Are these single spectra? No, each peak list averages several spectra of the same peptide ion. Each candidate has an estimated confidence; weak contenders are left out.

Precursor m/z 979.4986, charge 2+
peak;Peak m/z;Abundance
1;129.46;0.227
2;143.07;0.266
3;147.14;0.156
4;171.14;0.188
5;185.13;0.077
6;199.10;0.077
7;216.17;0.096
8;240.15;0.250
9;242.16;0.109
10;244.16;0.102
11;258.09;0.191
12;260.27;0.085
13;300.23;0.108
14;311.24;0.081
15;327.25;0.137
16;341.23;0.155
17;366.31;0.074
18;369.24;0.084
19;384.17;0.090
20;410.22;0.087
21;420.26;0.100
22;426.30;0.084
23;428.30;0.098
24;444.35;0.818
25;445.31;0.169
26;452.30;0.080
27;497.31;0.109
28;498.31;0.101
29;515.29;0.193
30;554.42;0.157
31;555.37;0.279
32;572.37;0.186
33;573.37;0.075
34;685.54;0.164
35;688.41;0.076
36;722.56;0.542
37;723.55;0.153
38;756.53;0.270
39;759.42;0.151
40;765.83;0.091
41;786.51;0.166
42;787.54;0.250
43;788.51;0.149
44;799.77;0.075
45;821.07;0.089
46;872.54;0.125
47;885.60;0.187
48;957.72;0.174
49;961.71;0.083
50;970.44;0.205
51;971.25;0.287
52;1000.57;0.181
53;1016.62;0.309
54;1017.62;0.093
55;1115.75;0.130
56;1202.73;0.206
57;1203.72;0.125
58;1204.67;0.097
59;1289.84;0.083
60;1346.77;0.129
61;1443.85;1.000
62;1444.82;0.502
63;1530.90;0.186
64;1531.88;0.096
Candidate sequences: {"GIEQSPGSSVMEAIQPSLK": 0.99}
Explained peaks:
* 143.07 = a2
* 147.14 = y1
* 171.14 = b2
* 260.27 = y2
* 300.23 = b3
* 410.22 = b4-H2O
* 426.30 = y4-H2O
* 428.30 = b4
* 444.35 = y4
* 445.31 = y4 isotope
* 497.31 = b5-H2O
* 515.29 = b5
* 554.42 = y5-H2O
* 555.37 = y5-NH3
* 572.37 = y5
* 573.37 = y5 isotope
* 685.54 = y6
* 722.56 = y14^2
* 756.53 = y7
* 885.60 = y8
* 970.44 = precursor-H2O^2
* 1016.62 = y9
* 1017.62 = y9 isotope
* 1115.75 = y10
* 1202.73 = y11
* 1203.72 = y11 isotope
* 1289.84 = y12
* 1346.77 = y13
* 1443.85 = y14
* 1444.82 = y14 isotope
* 1530.90 = y15
* 1531.88 = y15 isotope

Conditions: The material is from Zea mays. Method used for fragmentation: HCD. The fragment scans are low resolution (about ±0.5 m/z).